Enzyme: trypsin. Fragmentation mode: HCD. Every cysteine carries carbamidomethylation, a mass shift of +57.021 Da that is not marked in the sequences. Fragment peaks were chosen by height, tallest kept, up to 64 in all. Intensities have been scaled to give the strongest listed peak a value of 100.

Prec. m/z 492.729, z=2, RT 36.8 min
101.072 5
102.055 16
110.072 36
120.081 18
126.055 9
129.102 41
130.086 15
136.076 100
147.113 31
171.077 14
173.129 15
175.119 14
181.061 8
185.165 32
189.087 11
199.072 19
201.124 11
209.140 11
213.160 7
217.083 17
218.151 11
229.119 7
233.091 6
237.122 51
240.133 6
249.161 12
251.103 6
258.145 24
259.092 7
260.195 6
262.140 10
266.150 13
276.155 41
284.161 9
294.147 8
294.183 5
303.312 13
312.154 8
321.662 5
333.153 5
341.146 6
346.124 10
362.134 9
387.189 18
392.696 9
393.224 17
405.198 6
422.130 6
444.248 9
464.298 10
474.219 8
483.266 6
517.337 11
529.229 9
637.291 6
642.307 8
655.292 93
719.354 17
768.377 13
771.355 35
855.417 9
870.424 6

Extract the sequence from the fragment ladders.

The precursor has m/z 492.729 and charge 2+, which gives a neutral mass of 983.443 Da.

In the y series, reading runs from the C-terminus and begins at water plus a proton (19.018):
y1 147.113: +128.095 = K
y2 276.155: +129.042 = E
y3 405.198: +129.043 = E
y5 655.292: +250.094 = a gap that may be S + Y (this step gives no order)
y6 768.377: +113.085 = L/I
y7 855.417: +87.040 = S
MH+ - last y ion: 129.03 = E

Combined: ESL[250.094 Da]EEK. These steps give only the mass of each gap. I and L are not distinguished.

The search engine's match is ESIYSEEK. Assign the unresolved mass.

YS weighs 250.095, for the gap of 250.094.
Whole peptide: calculated 983.445 Da, measured 983.443.

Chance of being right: 99%
Annotated peaks: 147.113 is y1; 276.155 is y2; 405.198 is y3; 655.292 is y5; 768.377 is y6; 855.417 is y7; 217.083 is b2; 129.102 is y1-H2O; 130.086 is y1-NH3; 258.145 is y2-H2O; 387.189 is y3-H2O; 474.219 is y4-H2O; 199.072 is b2-H2O; 312.154 is b3-H2O; 102.055 is a1; 189.087 is a2; 173.129 is internal SI-CO; 201.124 is internal SI; 233.091 is internal YS-H2O; 251.103 is internal YS; 259.092 is internal EE; 346.124 is internal SEE; 136.076 is imm(Y)